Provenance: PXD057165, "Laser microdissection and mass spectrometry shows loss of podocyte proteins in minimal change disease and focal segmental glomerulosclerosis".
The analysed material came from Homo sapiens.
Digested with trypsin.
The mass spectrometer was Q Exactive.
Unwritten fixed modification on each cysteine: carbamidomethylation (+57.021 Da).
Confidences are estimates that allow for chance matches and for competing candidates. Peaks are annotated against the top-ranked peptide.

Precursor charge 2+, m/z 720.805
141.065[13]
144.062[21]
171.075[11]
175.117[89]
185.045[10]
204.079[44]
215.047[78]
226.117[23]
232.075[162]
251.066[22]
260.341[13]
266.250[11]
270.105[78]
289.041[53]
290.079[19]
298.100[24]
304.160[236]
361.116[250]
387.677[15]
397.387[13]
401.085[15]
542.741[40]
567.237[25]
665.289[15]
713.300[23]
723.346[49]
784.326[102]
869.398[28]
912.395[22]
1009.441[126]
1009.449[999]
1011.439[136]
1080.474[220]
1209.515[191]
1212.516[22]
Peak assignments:
175.12,y1 +R
713.30,y5
784.33,y6 +A
912.40,y7 +Q
1009.45,y8 +P
1080.47,y9 +A
1209.52,y10 +E
232.08,b2 +AC
361.12,b3 +E
204.08,a2
226.12,int. PQ
290.08,int. CE
Proposed peptides:
1) ACEAPQACQSYR (prob. 99%)
Mods: only the fixed ones
Elemental formula: C57H89N19O21S2
Monoisotopic mass: 1439.5922 Da
Intensity explained: 67%
Bond coverage: 7 of 11
Taxon: Homo sapiens
Measured neutral mass: 1439.595 Da
Stretches of unproven order: A1-C2, C8-Y11